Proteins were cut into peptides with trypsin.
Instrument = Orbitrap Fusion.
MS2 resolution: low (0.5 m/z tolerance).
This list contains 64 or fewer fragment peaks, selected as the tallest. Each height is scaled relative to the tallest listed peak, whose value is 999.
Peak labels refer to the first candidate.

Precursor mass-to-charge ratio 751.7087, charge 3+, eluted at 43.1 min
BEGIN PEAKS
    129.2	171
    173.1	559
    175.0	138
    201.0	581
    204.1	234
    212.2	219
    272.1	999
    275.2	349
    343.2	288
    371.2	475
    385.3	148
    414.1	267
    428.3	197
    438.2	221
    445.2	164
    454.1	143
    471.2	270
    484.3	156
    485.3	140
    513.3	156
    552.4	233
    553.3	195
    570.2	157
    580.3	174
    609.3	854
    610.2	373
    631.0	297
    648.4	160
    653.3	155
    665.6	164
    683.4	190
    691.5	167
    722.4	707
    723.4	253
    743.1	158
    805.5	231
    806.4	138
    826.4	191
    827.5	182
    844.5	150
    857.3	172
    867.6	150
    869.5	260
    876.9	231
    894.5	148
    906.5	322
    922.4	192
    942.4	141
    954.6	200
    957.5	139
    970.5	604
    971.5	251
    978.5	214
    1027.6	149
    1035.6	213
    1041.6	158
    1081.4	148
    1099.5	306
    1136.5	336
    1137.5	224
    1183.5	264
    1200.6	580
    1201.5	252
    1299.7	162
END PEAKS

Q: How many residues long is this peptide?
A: A total of 22 residues.

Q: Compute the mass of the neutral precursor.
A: Mass (neutral) 2252.104 Da, computed as (m/z − 1.00728) × 3.

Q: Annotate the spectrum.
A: 204.1 -> y2 +GK | 275.2 -> y3 +A | 438.2 -> y4 +Y | 552.4 -> y5 +N | 609.3 -> y6 +G | 722.4 -> y7 +I | 869.5 -> y8 +M(ox) | 970.5 -> y9 +T | 1099.5 -> y10 +E | 1200.6 -> y11 +T | 1299.7 -> y12 +V | 857.3 -> y16^2 | 942.4 -> y18^2 +IG | 201.0 -> b2 +TV | 272.1 -> b3 +A | 371.2 -> b4 +V | 484.3 -> b5 +I | 954.6 -> b10 | 1183.5 -> y11-NH3 | 173.1 -> a2 | 343.2 -> a4 | 513.3 -> a6 | 610.2 -> y6 isotope | 723.4 -> y7 isotope | 971.5 -> y9 isotope | 1201.5 -> y11 isotope

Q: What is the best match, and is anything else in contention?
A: TVAVIGPNSDVTETM(ox)IGNYAGK (confidence 0.99)

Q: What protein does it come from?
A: Beta-D-xylosidase 1 (BXL1, Q9FGY1), residues 419 to 440 (other genes whose proteins hold it: 2).

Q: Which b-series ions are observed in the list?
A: b2, b3, b4, b5 and b10.

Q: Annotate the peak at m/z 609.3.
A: m/z 609.3 represents y6, namely the last 6 residues (GNYAGK), charge 1+.